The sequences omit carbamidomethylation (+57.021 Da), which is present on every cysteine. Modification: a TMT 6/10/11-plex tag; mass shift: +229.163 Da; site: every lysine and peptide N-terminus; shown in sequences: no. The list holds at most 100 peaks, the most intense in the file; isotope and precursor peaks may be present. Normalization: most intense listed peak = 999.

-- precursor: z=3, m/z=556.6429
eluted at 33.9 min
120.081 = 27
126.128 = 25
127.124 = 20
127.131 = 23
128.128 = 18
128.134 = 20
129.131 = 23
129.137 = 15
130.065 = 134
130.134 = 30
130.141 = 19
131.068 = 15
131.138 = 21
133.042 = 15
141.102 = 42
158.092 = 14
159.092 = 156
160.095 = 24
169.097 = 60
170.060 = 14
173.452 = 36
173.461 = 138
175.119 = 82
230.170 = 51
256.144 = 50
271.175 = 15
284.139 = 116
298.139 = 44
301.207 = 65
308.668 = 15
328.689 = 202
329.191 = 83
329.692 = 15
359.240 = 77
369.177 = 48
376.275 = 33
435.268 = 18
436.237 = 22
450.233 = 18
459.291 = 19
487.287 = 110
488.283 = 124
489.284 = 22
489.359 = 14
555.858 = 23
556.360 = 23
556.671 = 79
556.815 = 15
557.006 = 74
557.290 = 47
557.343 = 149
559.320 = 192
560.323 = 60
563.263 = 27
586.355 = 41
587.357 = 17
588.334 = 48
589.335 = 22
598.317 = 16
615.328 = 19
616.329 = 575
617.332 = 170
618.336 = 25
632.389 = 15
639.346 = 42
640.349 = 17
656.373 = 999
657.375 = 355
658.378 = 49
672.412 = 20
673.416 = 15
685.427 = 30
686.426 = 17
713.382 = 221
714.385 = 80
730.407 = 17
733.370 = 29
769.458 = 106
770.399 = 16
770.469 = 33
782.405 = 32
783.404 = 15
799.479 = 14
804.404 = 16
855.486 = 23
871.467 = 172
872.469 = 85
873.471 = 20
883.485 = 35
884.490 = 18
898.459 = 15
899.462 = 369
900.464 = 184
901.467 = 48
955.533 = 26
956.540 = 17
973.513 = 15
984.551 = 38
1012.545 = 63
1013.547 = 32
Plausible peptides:
#1 AWEPWLPAEALR (almost certain)
Modifications: only the fixed ones
Formula: C77[13C]4H119N18[15N]O19
Theoretical neutral mass: 1666.9034 Da
Precursor mass error: +2.1 ppm
Intensity explained: 80%
Cleavages seen: 10 of 11
Stretches of unproven order: A10-L11
Peak annotations: 175.12 is y(1)+, 359.24 is y(3)+, 488.28 is y(4)+, 559.32 is y(5)+, 656.37 is y(6)+, 328.69 is y(6)++, 769.46 is y(7)+, 955.53 is y(8)+, 301.21 is b(1)+, 487.29 is b(2)+, 616.33 is b(3)+, 713.38 is b(4)+, 899.46 is b(5)+, 1012.55 is b(6)+, 158.09 is y(1)-NH3+, 271.18 is y(2)-NH3+, 639.35 is y(6)-NH3+, 598.32 is b(3)-H2O+, 459.29 is a(2)+, 588.33 is a(3)+, 871.47 is a(5)+, 984.55 is a(6)+, 141.10 is internal-PA-CO, 169.10 is internal-PA, 256.14 is internal-PW-CO, 284.14 is internal-PW, 298.14 is internal-PAE, 369.18 is internal-PAEA, 159.09 is imm W, 230.17 is tag ion, 126.13 is reporter, 127.12 is reporter, 127.13 is reporter, 128.13 is reporter, 128.13 is reporter, 129.13 is reporter, 129.14 is reporter, 130.13 is reporter, 130.14 is reporter, 131.14 is reporter, 160.10 is imm W M+1, 329.19 is y(6)++ M+1, 329.69 is y(6)++ M+2, 489.28 is y(4)+ M+1, 560.32 is y(5)+ M+1, 589.34 is a(3)+ M+1, 617.33 is b(3)+ M+1, 618.34 is b(3)+ M+2, 640.35 is y(6)-NH3+ M+1, 657.38 is y(6)+ M+1, 658.38 is y(6)+ M+2, 714.39 is b(4)+ M+1, 872.47 is a(5)+ M+1, 873.47 is a(5)+ M+2, 900.46 is b(5)+ M+1, 901.47 is b(5)+ M+2, 956.54 is y(8)+ M+1, 1013.55 is b(6)+ M+1

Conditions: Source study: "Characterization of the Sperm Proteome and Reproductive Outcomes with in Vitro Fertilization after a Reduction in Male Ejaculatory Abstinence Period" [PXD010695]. Sample origin: Homo sapiens. Sample details: material: sperm from semen; clinical group: normal. Digested with trypsin. Instrument: Orbitrap Fusion, HCD.